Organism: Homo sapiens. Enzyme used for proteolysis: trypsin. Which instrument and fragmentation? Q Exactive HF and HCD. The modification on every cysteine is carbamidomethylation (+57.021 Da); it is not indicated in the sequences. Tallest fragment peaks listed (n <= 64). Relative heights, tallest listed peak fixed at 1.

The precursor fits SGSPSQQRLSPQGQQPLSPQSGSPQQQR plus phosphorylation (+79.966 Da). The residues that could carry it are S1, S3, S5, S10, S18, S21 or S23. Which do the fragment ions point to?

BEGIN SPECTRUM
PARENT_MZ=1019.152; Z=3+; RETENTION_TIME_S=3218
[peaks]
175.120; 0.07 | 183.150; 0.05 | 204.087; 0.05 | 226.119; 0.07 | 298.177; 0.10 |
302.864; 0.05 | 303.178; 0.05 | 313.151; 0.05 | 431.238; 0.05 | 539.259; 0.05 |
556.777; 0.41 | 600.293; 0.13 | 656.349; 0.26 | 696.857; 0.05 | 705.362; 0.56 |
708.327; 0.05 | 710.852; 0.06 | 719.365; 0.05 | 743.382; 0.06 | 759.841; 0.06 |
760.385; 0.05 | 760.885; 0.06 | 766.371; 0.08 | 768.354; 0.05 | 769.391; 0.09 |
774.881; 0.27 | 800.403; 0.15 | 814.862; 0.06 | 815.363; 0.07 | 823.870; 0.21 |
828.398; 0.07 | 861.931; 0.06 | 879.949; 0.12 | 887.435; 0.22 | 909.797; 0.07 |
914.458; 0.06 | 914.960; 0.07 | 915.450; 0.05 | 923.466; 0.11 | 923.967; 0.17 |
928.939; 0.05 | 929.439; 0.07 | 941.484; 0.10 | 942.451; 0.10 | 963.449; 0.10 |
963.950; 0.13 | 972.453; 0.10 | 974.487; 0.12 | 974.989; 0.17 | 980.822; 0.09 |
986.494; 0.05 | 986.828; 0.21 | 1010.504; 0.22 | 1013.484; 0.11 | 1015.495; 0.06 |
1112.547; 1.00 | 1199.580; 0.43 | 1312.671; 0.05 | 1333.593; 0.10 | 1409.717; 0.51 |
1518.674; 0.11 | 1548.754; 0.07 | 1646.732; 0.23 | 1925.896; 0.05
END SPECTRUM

SGSPSQQRLS[Phospho]PQGQQPLSPQSGSPQQQR, with S10 as the site. Ion evidence (b8 at 828.398 and b9 at 941.484) fits S10, not S5. Judged by b8 at 828.398 and b9 at 941.484, the fit is to S10 and not to S3. What is seen for y13++ at 705.362, y11 at 1199.580 and y13 at 1409.717 fits S10 and does not fit S18.

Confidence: 98%
Peak assignments: 175.120 (y1); 303.178 (y2); 431.238 (y3); 656.349 (y5); 743.382 (y6); 800.403 (y7); 887.435 (y8); 1015.495 (y9); 1112.547 (y10); 556.777 (y10++); 1199.580 (y11); 600.293 (y11++); 1312.671 (y12); 1409.717 (y13); 705.362 (y13++); 769.391 (y14++); 861.931 (y16++); 974.487 (y18++); 828.398 (b8); 941.484 (b9); 1333.593 (b12); 1518.674 (b14); 759.841 (b14++); 1646.732 (b15); 823.870 (b15++); 928.939 (b17++); 972.453 (b18++); 760.385 (y14-H2O++); 760.885 (y14-NH3++); 923.466 (b9-H2O); 1010.504 (b10-H3PO4); 710.852 (b14-H3PO4++); 1548.754 (b15-H3PO4); 774.881 (b15-H3PO4++); 814.862 (b15-H2O++); 815.363 (b15-NH3++); 879.949 (b17-H3PO4++); 1925.896 (b18-H2O); 963.449 (b18-H2O++); 963.950 (b18-NH3++); 986.494 (prec-H3PO4+++); 1013.484 (prec-NH3+++); 226.119 (int. PQ); 298.177 (int. PLS); 313.151 (int. PSQ); 539.259 (int. PQGQQ); 929.439 (b17++ isotope); 974.989 (y18++ isotope)